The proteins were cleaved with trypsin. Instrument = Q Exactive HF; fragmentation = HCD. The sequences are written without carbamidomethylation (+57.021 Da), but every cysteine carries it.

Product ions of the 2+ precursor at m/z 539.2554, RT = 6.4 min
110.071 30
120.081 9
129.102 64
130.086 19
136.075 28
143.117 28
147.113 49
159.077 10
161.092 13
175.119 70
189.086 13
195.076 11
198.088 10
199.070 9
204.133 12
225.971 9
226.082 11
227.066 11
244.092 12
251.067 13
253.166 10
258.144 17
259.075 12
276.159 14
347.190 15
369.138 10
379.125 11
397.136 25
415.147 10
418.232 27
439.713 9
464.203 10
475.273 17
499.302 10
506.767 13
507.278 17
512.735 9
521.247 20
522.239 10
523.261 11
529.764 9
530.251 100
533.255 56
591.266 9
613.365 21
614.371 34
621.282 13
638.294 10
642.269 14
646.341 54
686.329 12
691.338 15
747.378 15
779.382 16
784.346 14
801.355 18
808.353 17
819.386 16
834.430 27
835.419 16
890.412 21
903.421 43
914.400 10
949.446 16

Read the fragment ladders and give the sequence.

The neutral mass of the precursor (m/z 539.2554, 2+) is 1076.496 Da.

y series, reading in from the C-terminus, initial value water plus a proton (19.018):
y1 147.113: +128.095 = K
y2 276.159: +129.046 = E
y3 347.190: +71.031 = A
y4 418.232: +71.042 = A
y5 533.255: +115.023 = D
y6 646.341: +113.086 = L/I
y7 747.378: +101.037 = T
y9 949.446: +202.068 = a gap (could be A + M, or D + S, in either order)
The last y ion falls 128.06 short of MH+, which corresponds to Q

These singly charged ions give only part of the sequence: Q[202.068]TLDAAEK. Each L may be isoleucine.

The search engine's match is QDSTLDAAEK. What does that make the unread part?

202.068: DS, 202.059 by calculation
Whole peptide: calculated 1076.499 Da, measured 1076.496.

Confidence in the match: confident
Identified fragments: y1 147.113; y2 276.159; y3 347.190; y4 418.232; y5 533.255; y6 646.341; y7 747.378; y8 834.430; y9 949.446; b2 244.092; y1-H2O 129.102; y1-NH3 130.086; y2-H2O 258.144; b2-H2O 226.082; b2-NH3 227.066; b4-NH3 415.147; b6-H2O 642.269; b8-H2O 784.346; prec-H2O²⁺ 530.251